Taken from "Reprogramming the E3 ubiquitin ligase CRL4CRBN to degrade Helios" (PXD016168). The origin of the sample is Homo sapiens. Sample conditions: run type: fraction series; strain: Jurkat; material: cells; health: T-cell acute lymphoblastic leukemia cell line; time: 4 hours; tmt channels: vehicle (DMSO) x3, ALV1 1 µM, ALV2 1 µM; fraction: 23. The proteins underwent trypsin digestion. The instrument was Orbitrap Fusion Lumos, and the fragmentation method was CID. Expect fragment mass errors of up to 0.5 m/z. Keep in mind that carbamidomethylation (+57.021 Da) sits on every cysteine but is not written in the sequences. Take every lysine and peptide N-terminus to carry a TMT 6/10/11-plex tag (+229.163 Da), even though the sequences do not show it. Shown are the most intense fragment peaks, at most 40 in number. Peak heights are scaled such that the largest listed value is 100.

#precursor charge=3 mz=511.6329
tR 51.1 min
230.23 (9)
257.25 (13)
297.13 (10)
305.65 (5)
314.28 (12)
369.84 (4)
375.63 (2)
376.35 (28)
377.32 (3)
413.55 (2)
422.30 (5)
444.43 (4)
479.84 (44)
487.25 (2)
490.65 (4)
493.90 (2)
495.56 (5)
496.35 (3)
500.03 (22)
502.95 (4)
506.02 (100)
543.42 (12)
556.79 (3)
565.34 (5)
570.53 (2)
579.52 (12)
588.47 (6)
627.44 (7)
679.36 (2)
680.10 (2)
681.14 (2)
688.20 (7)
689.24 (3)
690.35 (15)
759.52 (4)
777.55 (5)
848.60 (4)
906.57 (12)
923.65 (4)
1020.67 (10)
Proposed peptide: TIVFSENHK
Confidence in the match: almost certain
PTMs: only the fixed ones | Chemical formula: C64[13C]8H115N15[15N]2O19 | Precursor mass error: +0.3 ppm | Matched intensity: 58% | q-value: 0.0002 | From protein: Outer kinetochore KNL1 complex subunit KNL1 (KNL1, Q8NG31) | Protein positions: 1101-1109 | Species: Homo sapiens | Precursor neutral mass: 1531.877 Da | Stretches of unproven order: T1-I2
Ions assigned:
| m/z | ion |
|---|---|
| 257.25 | y2++ |
| 314.28 | y3++ |
| 369.84 | y4-H2O++ |
| 376.35 | y1+ |
| 377.32 | y1+ M+1 |
| 422.30 | y5++ |
| 444.43 | b2+ |
| 506.02 | p-H2O+++ |
| 543.42 | b3+ |
| 570.53 | b8-H2O++ |
| 579.52 | b8++ |
| 627.44 | y3+ |
| 759.52 | b5-H2O+ |
| 777.55 | b5+ |
| 906.57 | b6+ |
| 1020.67 | b7+ |